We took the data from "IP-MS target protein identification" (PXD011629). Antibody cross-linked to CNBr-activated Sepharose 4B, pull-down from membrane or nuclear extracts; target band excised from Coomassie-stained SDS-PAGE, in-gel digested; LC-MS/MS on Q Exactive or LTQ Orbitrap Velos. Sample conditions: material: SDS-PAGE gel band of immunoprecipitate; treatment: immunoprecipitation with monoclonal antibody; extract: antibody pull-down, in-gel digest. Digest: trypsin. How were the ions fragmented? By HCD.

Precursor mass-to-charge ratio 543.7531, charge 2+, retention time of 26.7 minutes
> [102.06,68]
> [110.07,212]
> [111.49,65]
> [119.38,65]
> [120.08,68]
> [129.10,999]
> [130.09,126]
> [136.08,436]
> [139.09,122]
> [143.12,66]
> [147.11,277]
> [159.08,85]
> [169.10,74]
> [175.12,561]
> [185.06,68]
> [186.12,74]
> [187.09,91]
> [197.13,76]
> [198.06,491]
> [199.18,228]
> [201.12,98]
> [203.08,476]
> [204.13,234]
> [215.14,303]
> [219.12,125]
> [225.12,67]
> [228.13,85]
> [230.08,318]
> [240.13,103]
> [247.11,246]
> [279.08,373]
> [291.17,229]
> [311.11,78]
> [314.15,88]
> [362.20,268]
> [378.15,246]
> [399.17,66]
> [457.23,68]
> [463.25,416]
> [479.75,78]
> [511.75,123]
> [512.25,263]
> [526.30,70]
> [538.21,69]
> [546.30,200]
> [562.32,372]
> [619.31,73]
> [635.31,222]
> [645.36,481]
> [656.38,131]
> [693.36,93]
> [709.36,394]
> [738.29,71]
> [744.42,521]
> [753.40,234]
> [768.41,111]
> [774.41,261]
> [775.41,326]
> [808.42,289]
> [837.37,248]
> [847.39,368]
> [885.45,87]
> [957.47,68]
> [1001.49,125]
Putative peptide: M(ox)MVM(ox)VTASGK
P(correct): 0.65
Not ruled out: MM(ox)VM(ox)VTASGK, probability 0.35
Too few site-determining ions to place the modification firmly.
Observed mass: 1085.492 Da
Peak labels, taking the likeliest candidate:
129.10,y1-H2O
130.09,y1-NH3
147.11,y1
186.12,y2-H2O
204.13,y2
279.08,b2
291.17,y3
314.15,b3-CH4SO
362.20,y4
378.15,b3
463.25,y5
511.75,parent-CH4SO(2+)
562.32,y6
645.36,y7-CH4SO
709.36,y7
744.42,y8-CH4SO
808.42,y8